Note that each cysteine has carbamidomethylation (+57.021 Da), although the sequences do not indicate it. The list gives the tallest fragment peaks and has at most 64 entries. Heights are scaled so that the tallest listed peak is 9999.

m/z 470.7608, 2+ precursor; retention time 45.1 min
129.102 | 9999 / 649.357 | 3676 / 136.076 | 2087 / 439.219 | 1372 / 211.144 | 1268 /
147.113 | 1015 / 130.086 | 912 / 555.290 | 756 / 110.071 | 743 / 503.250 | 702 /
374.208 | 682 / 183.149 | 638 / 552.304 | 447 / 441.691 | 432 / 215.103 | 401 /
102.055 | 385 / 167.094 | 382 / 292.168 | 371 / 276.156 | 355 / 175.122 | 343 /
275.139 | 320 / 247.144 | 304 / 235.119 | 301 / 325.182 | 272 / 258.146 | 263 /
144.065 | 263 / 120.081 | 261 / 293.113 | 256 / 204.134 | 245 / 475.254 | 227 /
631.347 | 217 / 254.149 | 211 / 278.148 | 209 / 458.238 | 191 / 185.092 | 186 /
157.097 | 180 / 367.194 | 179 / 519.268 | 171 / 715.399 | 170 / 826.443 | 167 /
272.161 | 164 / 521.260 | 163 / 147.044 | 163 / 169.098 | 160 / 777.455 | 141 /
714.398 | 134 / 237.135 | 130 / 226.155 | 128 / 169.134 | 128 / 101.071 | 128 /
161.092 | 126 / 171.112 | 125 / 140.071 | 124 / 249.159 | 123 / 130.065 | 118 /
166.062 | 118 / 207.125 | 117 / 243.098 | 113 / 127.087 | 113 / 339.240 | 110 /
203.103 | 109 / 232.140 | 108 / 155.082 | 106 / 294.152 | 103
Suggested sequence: YKPLYEK (confident)
PTMs: none
Explained intensity: 67%
Cleavages seen: 6 of 6
From protein: Nucleosome assembly protein (692892, A0A8R2DN66)
Location: 162-168
Neutral mass: 939.507 Da
Peptide ends: one end was not made by the enzyme
Order not shown by the fragments: none
Peaks accounted for:
Imm-E: 102.055
y1-H2O: 129.102
y1-NH3: 130.086
Imm-Y: 136.076
y1: 147.113
y2-H2O: 258.146
b2-NH3: 275.139
y2: 276.156
b2: 292.168
y5²⁺: 325.182
internal KPL: 339.240
internal PLY: 374.208
y3: 439.219
internal PLYE: 503.250
y4: 552.304
y5-H2O: 631.347
y5: 649.357
y6: 777.455

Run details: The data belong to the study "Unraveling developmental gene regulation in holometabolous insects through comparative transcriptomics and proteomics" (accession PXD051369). The origin of the sample is Bombyx mori. Recorded for this sample: material: whole animal; time: egg, freshly laid (white); stage: egg. Digestion of the proteins employed trypsin. Fragment spectra were generated by HCD and measured on Orbitrap Exploris 480.